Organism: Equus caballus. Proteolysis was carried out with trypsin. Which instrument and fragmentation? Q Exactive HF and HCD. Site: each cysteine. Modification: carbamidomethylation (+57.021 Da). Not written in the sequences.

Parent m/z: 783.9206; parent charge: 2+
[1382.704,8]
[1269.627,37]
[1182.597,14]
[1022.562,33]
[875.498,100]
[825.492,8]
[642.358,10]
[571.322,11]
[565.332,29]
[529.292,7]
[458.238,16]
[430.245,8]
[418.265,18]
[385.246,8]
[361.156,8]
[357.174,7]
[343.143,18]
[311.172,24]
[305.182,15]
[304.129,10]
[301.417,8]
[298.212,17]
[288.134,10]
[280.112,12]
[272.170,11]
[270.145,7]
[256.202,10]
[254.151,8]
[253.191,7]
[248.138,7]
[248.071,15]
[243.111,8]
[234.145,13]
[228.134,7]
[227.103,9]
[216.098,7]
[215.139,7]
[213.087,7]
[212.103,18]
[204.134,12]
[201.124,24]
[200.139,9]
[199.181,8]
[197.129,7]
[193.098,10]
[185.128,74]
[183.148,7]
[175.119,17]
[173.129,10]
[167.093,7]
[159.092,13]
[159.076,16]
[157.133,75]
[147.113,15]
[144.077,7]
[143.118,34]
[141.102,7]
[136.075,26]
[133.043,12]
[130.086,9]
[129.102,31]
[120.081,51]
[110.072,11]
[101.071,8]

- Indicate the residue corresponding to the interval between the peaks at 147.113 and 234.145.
  The gap is 87.032, which matches serine (S), residue mass 87.032.

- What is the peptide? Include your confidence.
  AIISCFPNVFLASK, high

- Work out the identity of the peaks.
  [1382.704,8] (y12)
[1269.627,37] (y11)
[1182.597,14] (y10)
[1022.562,33] (y9)
[875.498,100] (y8)
[825.492,8] (?)
[642.358,10] (int(PNVFLA))
[571.322,11] (int(PNVFL))
[565.332,29] (y5)
[529.292,7] (?)
[458.238,16] (int(FPNV))
[430.245,8] (?)
[418.265,18] (y4)
[385.246,8] (b4)
[361.156,8] (int(ISC))
[357.174,7] (?)
[343.143,18] (int(ISC-H2O))
[311.172,24] (int(PNV))
[305.182,15] (y3)
[304.129,10] (?)
[301.417,8] (?)
[298.212,17] (b3)
[288.134,10] (?)
[280.112,12] (?)
[272.170,11] (?)
[270.145,7] (?)
[256.202,10] (?)
[254.151,8] (?)
[253.191,7] (?)
[248.138,7] (?)
[248.071,15] (int(SC))
[243.111,8] (?)
[234.145,13] (y2)
[228.134,7] (?)
[227.103,9] (?)
[216.098,7] (?)
[215.139,7] (?)
[213.087,7] (?)
[212.103,18] (int(PN))
[204.134,12] (?)
[201.124,24] (int(IS))
[200.139,9] (?)
[199.181,8] (?)
[197.129,7] (?)
[193.098,10] (?)
[185.128,74] (b2)
[183.148,7] (?)
[175.119,17] (?)
[173.129,10] (int(IS-CO))
[167.093,7] (?)
[159.092,13] (?)
[159.076,16] (int(AS))
[157.133,75] (a2)
[147.113,15] (y1)
[144.077,7] (?)
[143.118,34] (?)
[141.102,7] (?)
[136.075,26] (?)
[133.043,12] (imm C(cam))
[130.086,9] (y1-NH3)
[129.102,31] (y1-H2O)
[120.081,51] (imm F)
[110.072,11] (?)
[101.071,8] (?)

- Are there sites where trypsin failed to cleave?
  Zero missed sites.

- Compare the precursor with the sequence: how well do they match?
  By calculation the m/z is 783.9211, which means an error of -0.6 ppm.

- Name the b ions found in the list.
  b2, b3 and b4.